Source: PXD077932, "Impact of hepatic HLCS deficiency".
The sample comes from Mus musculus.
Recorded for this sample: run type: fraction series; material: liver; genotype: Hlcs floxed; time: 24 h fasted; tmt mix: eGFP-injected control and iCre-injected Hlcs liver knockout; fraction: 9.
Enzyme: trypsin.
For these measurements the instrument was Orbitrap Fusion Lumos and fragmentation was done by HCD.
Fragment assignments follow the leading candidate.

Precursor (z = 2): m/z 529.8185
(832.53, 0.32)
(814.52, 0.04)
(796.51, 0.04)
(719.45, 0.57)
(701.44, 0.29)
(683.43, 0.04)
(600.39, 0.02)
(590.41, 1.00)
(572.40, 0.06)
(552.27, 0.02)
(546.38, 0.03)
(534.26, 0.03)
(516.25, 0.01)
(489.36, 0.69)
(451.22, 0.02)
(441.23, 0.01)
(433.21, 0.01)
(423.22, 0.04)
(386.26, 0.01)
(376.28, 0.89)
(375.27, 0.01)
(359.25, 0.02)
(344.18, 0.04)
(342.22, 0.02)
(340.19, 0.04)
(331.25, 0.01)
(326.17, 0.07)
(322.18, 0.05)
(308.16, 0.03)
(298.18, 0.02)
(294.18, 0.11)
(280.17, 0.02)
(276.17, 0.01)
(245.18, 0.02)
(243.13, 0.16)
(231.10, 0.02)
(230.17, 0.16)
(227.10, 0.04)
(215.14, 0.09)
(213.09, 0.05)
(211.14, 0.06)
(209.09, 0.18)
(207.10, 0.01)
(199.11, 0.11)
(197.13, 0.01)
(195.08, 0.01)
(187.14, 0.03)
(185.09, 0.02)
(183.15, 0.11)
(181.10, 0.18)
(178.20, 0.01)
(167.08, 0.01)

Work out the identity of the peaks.
internal-PL-CO at 183.15, internal-TL-CO at 187.14, internal-TL-H2O at 197.13, a(2) at 199.11, b(2)-H2O at 209.09, internal-PL at 211.14, internal-ET-H2O at 213.09, internal-TL at 215.14, b(2) at 227.10, intact tag at 230.17, internal-ET at 231.10, internal-LE at 243.13, b(3)-H2O at 322.18, internal-LET-H2O at 326.17, b(3) at 340.19, internal-LET at 344.18, y(1)-NH3 at 359.25, y(1) at 376.28, internal-PLET at 441.23, b(4)-H2O at 451.22, y(2) at 489.36, b(5)-H2O at 552.27, y(3)-H2O at 572.40, y(3) at 590.41, y(4)-H2O at 701.44, y(4) at 719.45, y(5)-H2O at 814.52, y(5) at 832.53

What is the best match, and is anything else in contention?
EPLETLK(+229.16)
P(correct): 99%

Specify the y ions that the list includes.
y1, y2, y3, y4 and y5.

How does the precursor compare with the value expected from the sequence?
Theoretical m/z = 529.8184, thus error = +0.2 ppm.